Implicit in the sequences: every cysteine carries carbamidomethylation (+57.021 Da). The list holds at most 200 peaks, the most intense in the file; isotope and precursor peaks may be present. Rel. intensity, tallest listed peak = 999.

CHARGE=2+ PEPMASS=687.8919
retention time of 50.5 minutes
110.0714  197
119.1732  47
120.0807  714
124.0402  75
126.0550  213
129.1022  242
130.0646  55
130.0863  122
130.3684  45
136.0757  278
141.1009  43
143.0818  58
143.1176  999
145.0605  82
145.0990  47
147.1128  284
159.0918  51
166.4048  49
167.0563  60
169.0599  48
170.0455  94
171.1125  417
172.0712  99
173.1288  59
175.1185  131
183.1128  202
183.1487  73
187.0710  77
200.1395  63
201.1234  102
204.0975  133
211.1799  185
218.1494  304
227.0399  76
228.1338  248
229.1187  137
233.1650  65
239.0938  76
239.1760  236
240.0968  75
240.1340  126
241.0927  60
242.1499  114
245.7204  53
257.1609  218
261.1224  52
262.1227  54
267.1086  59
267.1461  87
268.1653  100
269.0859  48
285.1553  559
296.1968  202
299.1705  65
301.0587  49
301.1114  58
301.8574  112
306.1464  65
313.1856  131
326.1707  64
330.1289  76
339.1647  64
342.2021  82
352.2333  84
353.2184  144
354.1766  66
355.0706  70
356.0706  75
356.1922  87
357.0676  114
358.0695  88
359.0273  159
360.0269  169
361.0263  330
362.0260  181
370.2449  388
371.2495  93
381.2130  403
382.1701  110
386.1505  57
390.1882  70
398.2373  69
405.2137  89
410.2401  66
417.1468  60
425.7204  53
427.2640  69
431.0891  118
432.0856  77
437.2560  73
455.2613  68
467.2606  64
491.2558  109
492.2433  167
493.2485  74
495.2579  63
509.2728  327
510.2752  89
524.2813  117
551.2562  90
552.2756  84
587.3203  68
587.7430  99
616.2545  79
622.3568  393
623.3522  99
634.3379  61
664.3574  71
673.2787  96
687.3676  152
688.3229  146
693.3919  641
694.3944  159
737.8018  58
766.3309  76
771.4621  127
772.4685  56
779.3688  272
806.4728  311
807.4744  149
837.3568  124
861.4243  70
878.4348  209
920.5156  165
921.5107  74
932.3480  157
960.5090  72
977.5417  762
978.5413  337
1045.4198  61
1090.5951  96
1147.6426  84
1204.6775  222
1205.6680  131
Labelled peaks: 129.1022 y1-H2O, 130.0863 y1-NH3, 136.0757 imm(Y), 143.1176 a2, 147.1128 y1, 171.1125 b2, 172.0712 internal GN, 200.1395 a3, 201.1234 y2-NH3, 218.1494 y2, 228.1338 b3, 242.1499 internal LQ, 257.1609 a4, 267.1461 b4-H2O, 285.1553 b4, 299.1705 internal NLA, 313.1856 internal ALQ, 356.1922 internal GNLA, 370.2449 a5, 371.2495 a5 isotope, 381.2130 y3, 398.2373 b5, 405.2137 internal LQY, 427.2640 a6, 437.2560 b6-H2O, 455.2613 b6, 492.2433 y4-NH3, 493.2485 y4-NH3 isotope, 509.2728 y4, 510.2752 y4 isotope, 552.2756 b7-NH3, 622.3568 y5, 693.3919 y6, 694.3944 y6 isotope, 806.4728 y7, 807.4744 y7 isotope, 920.5156 y8, 921.5107 y8 isotope, 960.5090 y9-NH3, 977.5417 y9, 978.5413 y9 isotope, 1147.6426 y11, 1204.6775 y12
Candidate sequences:
  GLGGLGNLALQYAK, firm
Modified residues: none
Monoisotopic mass: 1373.7667 Da
Backbone bonds with an ion: 12 of 13
Neutral mass: 1373.769 Da
Order taken from the database: G1-L2

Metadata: The peptides come from proteins digested with trypsin. MS/MS on Q Exactive, fragmentation by HCD.